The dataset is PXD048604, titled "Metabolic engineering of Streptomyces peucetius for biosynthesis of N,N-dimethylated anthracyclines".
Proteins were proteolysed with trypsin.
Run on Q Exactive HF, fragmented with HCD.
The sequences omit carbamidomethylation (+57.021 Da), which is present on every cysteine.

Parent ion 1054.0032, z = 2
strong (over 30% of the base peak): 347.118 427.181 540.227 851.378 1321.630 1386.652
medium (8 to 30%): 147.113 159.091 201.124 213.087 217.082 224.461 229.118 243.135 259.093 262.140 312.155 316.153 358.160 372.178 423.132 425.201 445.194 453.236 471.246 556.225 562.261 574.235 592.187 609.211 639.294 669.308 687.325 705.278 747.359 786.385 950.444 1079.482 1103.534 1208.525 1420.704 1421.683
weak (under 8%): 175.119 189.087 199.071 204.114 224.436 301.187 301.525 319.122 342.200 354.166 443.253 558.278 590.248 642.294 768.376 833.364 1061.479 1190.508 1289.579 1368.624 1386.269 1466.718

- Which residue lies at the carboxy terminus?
  Lysine, symbol K.

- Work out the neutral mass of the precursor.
  With 1.00728 as the proton mass, (m/z − 1.00728) × 2 = 2105.992 Da.

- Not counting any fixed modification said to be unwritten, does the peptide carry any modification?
  Nope.

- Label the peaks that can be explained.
  - 851.38: y7
- 1321.63: y11
- 427.18: b4-H2O
- 540.23: y4
- 372.18: EEL internal
- 217.08: b2
- 687.33: b6
- 950.44: y8
- 358.16: EVE internal
- 425.20: y3
- 229.12: EV internal
- 639.29: y5
- 1208.53: y10
- 1420.70: y12
- 471.25: VEEL internal
- 316.15: b3
- 259.09: EE internal
- 574.24: b5
- 669.31: b6-H2O
- 556.23: b5-H2O
- 1079.48: y9
- 213.09: PD internal
- 312.16: VPD internal
- 445.19: b4
- 147.11: y1
- 243.14: EL internal
- 262.14: y2
- 786.39: b7
- 201.12: EV-CO internal
- 354.17: EEL-H2O internal
- 590.25: PDVDY internal
- 833.36: y7-H2O
- 199.07: b2-H2O
- 1061.48: y9-H2O
- 768.38: b7-H2O
- 1190.51: y10-H2O
- 189.09: a2
- 342.20: ELV internal

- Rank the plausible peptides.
  SEVEELVLEEVPDVDYDK
Posterior probability: 99%
Probably mixed in: WCFDIPGEAGLDAAEETAR/2 at m/z 1054.47, with y1 175.12, b2 347.12, b4 609.21, y7 747.36, y11 1103.53, y14 1386.65